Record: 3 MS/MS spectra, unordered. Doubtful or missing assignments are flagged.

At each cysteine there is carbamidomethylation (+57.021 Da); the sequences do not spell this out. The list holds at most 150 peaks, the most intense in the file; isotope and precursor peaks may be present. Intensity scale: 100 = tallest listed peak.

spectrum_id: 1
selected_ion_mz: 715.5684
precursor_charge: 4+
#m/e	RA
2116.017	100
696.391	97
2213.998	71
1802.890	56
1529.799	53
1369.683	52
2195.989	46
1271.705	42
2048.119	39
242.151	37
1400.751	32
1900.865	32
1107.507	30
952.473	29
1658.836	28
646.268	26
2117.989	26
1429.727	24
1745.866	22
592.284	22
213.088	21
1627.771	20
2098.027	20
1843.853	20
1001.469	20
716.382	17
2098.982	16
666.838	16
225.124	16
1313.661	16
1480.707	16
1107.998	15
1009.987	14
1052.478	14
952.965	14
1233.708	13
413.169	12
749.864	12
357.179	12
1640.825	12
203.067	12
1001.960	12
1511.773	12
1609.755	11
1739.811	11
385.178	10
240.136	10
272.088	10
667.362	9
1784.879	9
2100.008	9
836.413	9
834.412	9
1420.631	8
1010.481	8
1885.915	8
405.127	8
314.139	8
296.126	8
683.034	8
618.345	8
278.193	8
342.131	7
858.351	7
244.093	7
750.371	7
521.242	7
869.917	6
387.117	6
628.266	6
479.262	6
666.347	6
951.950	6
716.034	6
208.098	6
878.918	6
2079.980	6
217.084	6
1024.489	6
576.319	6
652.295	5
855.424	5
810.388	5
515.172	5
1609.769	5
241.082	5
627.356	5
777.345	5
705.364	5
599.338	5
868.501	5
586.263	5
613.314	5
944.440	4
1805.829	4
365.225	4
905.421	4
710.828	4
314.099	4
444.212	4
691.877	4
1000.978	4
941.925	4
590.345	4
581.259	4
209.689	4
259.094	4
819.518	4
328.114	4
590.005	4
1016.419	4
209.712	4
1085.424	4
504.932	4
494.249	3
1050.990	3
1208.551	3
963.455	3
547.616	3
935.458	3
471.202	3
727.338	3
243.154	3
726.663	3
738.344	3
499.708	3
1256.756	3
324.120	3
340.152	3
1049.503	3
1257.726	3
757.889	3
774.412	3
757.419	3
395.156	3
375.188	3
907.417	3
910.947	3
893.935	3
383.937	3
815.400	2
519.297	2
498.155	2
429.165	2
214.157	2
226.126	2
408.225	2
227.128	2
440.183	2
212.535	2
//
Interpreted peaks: 278.193 [y2 +PR(+6)], 365.225 [y3 +S], 599.338 [y5 +PH], 696.391 [y6 +P], 613.314 [y10++], 1369.683 [y12 +GS], 749.864 [y13++ +E], 1627.771 [y14 +E], 878.918 [y15++ +E], 1843.853 [y16 +S], 1900.865 [y17 +G], 1001.469 [y18++ +T], 2213.998 [y20 +PD], 1107.507 [y20++], 242.151 [b2 +LQ], 357.179 [b3 +D], 444.212 [b4 +S], 646.268 [b6 +SD], 858.351 [b8 +PD], 1016.419 [b10 +TG], 1271.705 [y12-H3PO4], 1400.751 [y13-H3PO4], 1480.707 [y13-H2O], 1529.799 [y14-H3PO4], 1609.755 [y14-H2O], 1658.836 [y15-H3PO4], 1739.811 [y15-NH3], 869.917 [y15-H2O++], 1745.866 [y16-H3PO4], 1802.890 [y17-H3PO4], 941.925 [y17-H2O++], 952.473 [y18-H3PO4++], 1009.987 [y19-H3PO4++], 2116.017 [y20-H3PO4], 2195.989 [y20-H2O], 225.124 [b2-NH3], 340.152 [b3-NH3], 628.266 [b6-H2O], 214.157 [a2], 203.067 [internal-DS], 213.088 [internal-DP], 217.084 [internal-DT], 241.082 [internal-EE-H2O], 244.093 [internal-QD], 259.094 [internal-EE], 328.114 [internal-DPD], 405.127 [internal-DSSD], 429.165 [internal-DPDT], 226.126 [b2-NH3 13C], 243.154 [b2 13C], 750.371 [y13++ 13C], 1010.481 [y19-H3PO4++ 13C]
Top candidate: LQDSSDPDTGSEEEGSSR(+6)LS(ph)PPHSPR(+6)
Confidence: likely, 75%
Alternatives: LQDSSDPDTGSEEEGSS(ph)R(+6)LSPPHSPR(+6) - long shot, 15%; LQDSSDPDTGSEEEGS(ph)SR(+6)LSPPHSPR(+6) - long shot, 5%
The site of the modification is ambiguous.
From protein: Rho guanine nucleotide exchange factor 2 (ARHGEF2, Q92974)
Position in protein: 937-962
Taxon: Homo sapiens

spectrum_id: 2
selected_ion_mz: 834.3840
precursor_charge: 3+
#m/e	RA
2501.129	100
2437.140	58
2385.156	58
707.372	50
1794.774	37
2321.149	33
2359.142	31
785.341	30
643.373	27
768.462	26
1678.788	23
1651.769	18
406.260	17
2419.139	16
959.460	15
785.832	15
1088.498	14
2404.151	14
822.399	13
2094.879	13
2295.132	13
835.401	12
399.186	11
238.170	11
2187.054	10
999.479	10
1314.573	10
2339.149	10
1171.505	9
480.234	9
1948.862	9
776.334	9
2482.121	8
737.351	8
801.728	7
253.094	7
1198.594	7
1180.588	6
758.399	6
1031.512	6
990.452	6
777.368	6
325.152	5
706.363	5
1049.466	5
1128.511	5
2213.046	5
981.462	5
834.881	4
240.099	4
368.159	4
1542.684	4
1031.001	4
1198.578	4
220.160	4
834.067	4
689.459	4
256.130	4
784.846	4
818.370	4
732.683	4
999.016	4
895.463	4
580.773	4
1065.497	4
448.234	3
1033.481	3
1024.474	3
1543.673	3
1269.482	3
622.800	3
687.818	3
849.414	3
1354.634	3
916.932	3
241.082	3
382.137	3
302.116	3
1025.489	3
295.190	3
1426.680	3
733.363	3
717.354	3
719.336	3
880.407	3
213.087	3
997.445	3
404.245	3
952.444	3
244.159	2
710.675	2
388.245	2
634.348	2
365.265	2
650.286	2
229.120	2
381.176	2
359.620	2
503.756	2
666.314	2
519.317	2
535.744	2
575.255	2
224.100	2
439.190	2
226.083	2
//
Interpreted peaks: 238.170 [y2 +SK(+4)], 406.260 [y4 +PA], 707.372 [y7 +PGM(ox)], 822.399 [y8 +D], 959.460 [y9 +H], 480.234 [y9++], 1088.498 [y10 +E], 622.800 [y12++ +GV], 1031.001 [y19++], 999.479 [b9], 1128.511 [b10 +E], 1314.573 [b12 +EG], 1542.684 [b14 +VE], 1794.774 [b16 +HD], 1948.862 [b18 +PG], 220.160 [y2-H2O], 388.245 [y4-H2O], 643.373 [y7-CH4SO], 758.399 [y8-CH4SO], 895.463 [y9-CH4SO], 448.234 [y9-CH4SO++], 535.744 [y10-H2O++], 1180.588 [y12-CH4SO], 1065.497 [y20-H3PO4++], 256.130 [b3-H2O], 981.462 [b9-H2O], 801.728 [precursor-H3PO4+++], 2501.129 [precursor], 302.116 [internal-PGM(ox)], 382.137 [internal-EHD]
Top candidate: TATS(ph)PK(+4)ETVEEGVEHDPGM(ox)PASK(+4)
Confidence: likely, 65%
Alternatives: T(ph)ATSPK(+4)ETVEEGVEHDPGM(ox)PASK(+4) - long shot, 20%; TAT(ph)SPK(+4)ETVEEGVEHDPGM(ox)PASK(+4) - long shot, 10%
The site of the modification is ambiguous.
From protein: Histone-lysine N-methyltransferase, H3 lysine-36 specific (NSD1, Q96L73)
Position in protein: 1507-1529
Taxon: Homo sapiens

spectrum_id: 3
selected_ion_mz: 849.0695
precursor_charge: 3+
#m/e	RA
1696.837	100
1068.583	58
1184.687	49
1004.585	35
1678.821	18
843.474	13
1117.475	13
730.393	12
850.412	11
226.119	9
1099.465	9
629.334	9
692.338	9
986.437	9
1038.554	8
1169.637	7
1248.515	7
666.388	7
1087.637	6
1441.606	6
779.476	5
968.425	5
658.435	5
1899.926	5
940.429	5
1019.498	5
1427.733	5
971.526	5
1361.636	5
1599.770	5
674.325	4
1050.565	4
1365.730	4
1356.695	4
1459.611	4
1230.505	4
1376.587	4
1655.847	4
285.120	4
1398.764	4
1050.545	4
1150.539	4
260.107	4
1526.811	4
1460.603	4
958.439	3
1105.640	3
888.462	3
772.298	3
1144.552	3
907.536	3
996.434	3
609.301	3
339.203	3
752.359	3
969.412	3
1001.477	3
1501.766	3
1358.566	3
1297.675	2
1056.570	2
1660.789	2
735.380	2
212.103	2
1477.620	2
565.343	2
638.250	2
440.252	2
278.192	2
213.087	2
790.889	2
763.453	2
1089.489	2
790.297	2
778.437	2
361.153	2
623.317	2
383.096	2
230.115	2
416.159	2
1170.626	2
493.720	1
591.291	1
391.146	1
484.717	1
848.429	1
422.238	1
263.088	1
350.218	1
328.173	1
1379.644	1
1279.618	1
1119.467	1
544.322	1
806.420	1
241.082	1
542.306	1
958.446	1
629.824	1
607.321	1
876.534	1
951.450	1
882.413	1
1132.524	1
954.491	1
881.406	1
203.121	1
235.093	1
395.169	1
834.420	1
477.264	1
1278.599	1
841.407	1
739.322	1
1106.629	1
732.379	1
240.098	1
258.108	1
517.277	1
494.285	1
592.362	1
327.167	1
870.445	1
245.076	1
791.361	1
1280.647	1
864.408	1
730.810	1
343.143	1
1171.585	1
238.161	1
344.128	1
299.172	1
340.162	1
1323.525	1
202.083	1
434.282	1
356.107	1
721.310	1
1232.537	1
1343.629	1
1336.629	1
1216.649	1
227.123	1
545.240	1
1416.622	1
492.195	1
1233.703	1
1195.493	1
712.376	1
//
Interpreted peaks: 328.173 [y2 +M(ox)R(+6)], 542.306 [y4 +TI], 629.334 [y5 +S], 730.393 [y6 +T], 843.474 [y7 +L], 422.238 [y7++], 971.526 [y8 +Q], 1068.583 [y9 +P], 1169.637 [y10 +T], 1297.675 [y11 +Q], 1144.552 [y19++], 258.108 [b2 +EQ], 609.301 [b5 +TLH], 986.437 [b8 +T(ph)PV], 493.720 [b8++], 1117.475 [b9 +M], 1248.515 [b10 +M], 1376.587 [b11 +Q], 1477.620 [b12 +T], 739.322 [b12++], 565.343 [y5-CH4SO], 666.388 [y6-CH4SO], 712.376 [y6-H2O], 779.476 [y7-CH4SO], 907.536 [y8-CH4SO], 954.491 [y8-NH3], 477.264 [y8-H2O++], 1004.585 [y9-CH4SO], 1050.565 [y9-H2O], 1280.647 [y11-NH3], 240.098 [b2-H2O], 241.082 [b2-NH3], 591.291 [b5-H2O], 692.338 [b6-H3PO4], 772.298 [b6-H2O], 888.462 [b8-H3PO4], 968.425 [b8-H2O], 969.412 [b8-NH3], 484.717 [b8-H2O++], 1019.498 [b9-H3PO4], 1099.465 [b9-H2O], 1150.539 [b10-H3PO4], 1230.505 [b10-H2O], 1278.599 [b11-H3PO4], 1358.566 [b11-H2O], 1379.644 [b12-H3PO4], 1459.611 [b12-H2O], 730.810 [b12-NH3++], 230.115 [a2], 958.439 [a8], 327.167 [internal-QTP], 339.203 [internal-PQL], 343.143 [internal-MQT-H2O], 361.153 [internal-MQT], 391.146 [internal-MMQ], 440.252 [internal-TPQL], 492.195 [internal-MMQT], 1460.603 [b12-H2O 13C]
Top candidate: EQTLHT(ph)PVMMQTPQLTSTIM(ox)R(+6)
Confidence: very likely, 95%
Modified residues: phosphorylation on T6, oxidation on M20 and a heavy SILAC label on R21
Elemental formula: C97[13C]6H176N29O37PS3
Matched intensity: 45%
Bonds covered: 13 of 20
From protein: Cohesin subunit SA-2 (STAG2, Q8N3U4)
Position in protein: 1107-1127
Taxon: Homo sapiens

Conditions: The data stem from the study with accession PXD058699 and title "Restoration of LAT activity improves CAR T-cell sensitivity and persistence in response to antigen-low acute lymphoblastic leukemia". Sample: Homo sapiens. The sample was digested using trypsin. Acquisition was done on Q Exactive HF-X. The peak lists were processed by MaxQuant, which moves fragments of known charge to their 1+ m/z.